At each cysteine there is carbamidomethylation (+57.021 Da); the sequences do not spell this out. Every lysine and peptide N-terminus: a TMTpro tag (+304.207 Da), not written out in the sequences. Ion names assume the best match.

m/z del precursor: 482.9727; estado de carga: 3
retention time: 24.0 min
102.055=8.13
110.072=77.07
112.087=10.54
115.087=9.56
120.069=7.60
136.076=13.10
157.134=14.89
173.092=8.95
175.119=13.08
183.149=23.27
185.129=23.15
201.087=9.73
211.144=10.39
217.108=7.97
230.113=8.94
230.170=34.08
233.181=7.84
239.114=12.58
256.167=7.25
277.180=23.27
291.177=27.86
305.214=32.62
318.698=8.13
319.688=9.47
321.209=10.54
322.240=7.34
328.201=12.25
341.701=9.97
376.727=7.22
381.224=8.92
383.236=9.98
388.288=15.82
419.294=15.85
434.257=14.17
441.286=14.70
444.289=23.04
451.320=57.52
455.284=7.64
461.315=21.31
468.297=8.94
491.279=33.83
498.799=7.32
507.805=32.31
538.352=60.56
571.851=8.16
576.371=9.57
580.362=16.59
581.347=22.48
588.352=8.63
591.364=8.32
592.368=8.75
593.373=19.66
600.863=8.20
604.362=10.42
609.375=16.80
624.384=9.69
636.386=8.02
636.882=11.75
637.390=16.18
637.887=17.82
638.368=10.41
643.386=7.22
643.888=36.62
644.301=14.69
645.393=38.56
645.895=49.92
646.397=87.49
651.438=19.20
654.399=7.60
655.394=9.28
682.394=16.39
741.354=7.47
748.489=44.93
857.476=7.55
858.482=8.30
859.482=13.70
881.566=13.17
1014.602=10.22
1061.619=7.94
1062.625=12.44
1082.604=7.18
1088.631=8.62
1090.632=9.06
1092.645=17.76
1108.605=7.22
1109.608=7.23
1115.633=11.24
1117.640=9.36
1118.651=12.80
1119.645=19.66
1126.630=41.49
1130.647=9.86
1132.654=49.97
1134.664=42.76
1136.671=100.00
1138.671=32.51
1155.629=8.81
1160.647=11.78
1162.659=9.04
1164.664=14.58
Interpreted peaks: 110.072 = immonium H, 538.352 = y2, 451.320 = y1, 748.489 = y4, 305.214 = cleaved tag, 291.177 = b2-17(2+), 581.347 = b2-17, 461.315 = b1, 651.438 = y3, 580.362 = b2-18, 682.394 = b3-17, 112.087 = immonium R-17, 341.701 = b3-17(2+), 455.284 = b5(2+), 498.799 = b6(2+)
Peptide: RHTPLSK, 98%
Modifications: only the fixed ones
Molecular formula: C52[13C]14H113N15[15N]4O16
Theoretical neutral mass: 1445.8964 Da
Share of listed intensity explained: 23%
Precursor neutral mass: 1445.896 Da
Residues the ladder does not order: H2-T3

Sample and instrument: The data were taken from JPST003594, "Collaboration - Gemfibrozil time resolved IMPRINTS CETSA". Species: Homo sapiens. Conditions of this sample: strain: PC3; fraction: 18. The digesting enzyme was trypsin. MS2 spectra: HCD, acquired on Q Exactive.